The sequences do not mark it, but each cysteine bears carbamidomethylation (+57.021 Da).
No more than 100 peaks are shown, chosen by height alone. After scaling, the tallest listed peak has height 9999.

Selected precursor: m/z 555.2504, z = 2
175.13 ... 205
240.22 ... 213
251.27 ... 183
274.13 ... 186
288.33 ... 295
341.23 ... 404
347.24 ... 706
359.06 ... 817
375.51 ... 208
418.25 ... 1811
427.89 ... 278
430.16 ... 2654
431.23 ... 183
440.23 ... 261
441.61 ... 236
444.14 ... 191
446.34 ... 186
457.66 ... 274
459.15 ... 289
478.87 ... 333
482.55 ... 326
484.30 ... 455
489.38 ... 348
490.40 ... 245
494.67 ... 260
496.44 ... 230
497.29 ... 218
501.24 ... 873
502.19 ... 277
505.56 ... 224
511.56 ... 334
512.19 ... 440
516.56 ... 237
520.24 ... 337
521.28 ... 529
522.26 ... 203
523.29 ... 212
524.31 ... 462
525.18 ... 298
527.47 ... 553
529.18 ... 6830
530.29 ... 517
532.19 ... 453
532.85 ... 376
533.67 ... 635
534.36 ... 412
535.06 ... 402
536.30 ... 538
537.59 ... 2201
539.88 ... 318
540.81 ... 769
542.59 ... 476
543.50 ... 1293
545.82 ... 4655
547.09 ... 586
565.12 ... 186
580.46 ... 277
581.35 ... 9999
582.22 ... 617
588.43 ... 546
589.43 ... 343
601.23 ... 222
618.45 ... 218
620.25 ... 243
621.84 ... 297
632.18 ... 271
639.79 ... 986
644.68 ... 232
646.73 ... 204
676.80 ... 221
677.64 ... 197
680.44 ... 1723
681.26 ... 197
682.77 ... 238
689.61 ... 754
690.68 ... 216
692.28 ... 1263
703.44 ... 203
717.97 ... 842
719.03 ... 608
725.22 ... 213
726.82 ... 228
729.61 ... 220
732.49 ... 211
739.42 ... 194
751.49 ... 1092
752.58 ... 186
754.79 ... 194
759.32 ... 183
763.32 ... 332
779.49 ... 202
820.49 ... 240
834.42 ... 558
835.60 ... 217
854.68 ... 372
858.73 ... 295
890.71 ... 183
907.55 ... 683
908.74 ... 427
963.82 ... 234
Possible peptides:
- (-nh3)-CSQAVYAAEK [0.99]
Modifications: ammonia loss on the N-terminus; Chemical formula: C47H72N12O17S; Monoisotopic mass: 1108.4859 Da; Share of listed intensity explained: 55%; Protein match: Cysteine and glycine-rich protein 1 (Csrp1, P97315); Residues: 122-131; Measured neutral mass: 1108.486 Da; Stretches of unproven order: C1-Q3, E9-K10
Fragment annotation: 347.24: y3, 359.06: b3, 418.25: y4, 430.16: b4, 431.23: b4 13C, 501.24: a5, 512.19: b5-NH3, 529.18: b5, 530.29: b5 13C, 545.82: prec-H2O(2+), 581.35: y5, 582.22: y5 13C, 680.44: y6, 681.26: y6 13C, 692.28: b6, 751.49: y7, 752.58: y7 13C, 763.32: b7, 834.42: b8, 835.60: b8 13C

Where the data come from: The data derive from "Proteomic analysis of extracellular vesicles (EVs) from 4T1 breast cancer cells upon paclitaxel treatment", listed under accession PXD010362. Biological source: Mus musculus. EVs isolated from conditioned EV-depleted medium by sequential ultracentrifugation; 17 µg protein digested in solution, StageTip desalted; nano-RP LC (Ultimate 3000) coupled to LTQ Orbitrap Elite, LC-MS/MS. Sample conditions: strain: 4T1; material: extracellular vesicles; treatment: paclitaxel; time: 72 h; medium: EV-depleted medium with 5% FBS. Note that the instrument was LTQ Orbitrap Elite. Fragments were measured at unit resolution, so match them within 0.5 m/z.